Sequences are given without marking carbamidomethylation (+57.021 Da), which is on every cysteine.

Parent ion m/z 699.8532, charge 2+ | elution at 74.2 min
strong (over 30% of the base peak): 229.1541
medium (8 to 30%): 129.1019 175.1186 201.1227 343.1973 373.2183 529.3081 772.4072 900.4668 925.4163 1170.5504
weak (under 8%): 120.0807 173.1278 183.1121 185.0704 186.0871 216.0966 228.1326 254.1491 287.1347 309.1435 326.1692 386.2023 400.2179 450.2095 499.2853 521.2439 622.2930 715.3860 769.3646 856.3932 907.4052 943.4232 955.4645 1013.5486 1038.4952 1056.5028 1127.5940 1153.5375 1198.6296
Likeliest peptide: TNPHATFSSINPL [firm]
Mods: none
Calculated monoisotopic mass: 1397.6939 Da
Error: -1.5 ppm
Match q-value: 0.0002
From protein: Cytochrome c-552/DMSO reductase-like haem-binding domain-containing protein (AXG93_3833s1230, A0A176VJZ4)
Protein's organism: Marchantia polymorpha
Measured neutral mass: 1397.692 Da
Fragment assignments: y2+ (229.1541), y3+ (343.1973), b2+ (216.0966), b4+ (450.2095), b5+ (521.2439), b6+ (622.2930), b7+ (769.3646), b8+ (856.3932), b9+ (943.4232), b10+ (1056.5028), b11+ (1170.5504), y3-NH3+ (326.1692), b9-H2O+ (925.4163), b10-H2O+ (1038.4952), int(IN) (228.1326), immonium F (120.0807)
Likely also present: VTANLQGWGVPTR [z=2] - y1+ (175.1186), b2+ (201.1227), y3+ (373.2183), b4+ (386.2023), b5+ (499.2853), y5+ (529.3081), y6+ (715.3860), y7+ (772.4072), y8+ (900.4668), y9+ (1013.5486), y10+ (1127.5940), y11+ (1198.6296)

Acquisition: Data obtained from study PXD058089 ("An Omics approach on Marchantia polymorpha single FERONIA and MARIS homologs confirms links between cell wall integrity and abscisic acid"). Sampled organism(s): Marchantia polymorpha. Conditions of this sample: run type: fraction series; material: thallus with rhizoids; pooled conditions: Tak-1, Tak-2, Mpfer-1, Mpmri-1; extract: strong cation exchange fractionation; fraction: SCX fraction 8. The peptides come from proteins digested with trypsin. Measured on Q Exactive Plus (HCD).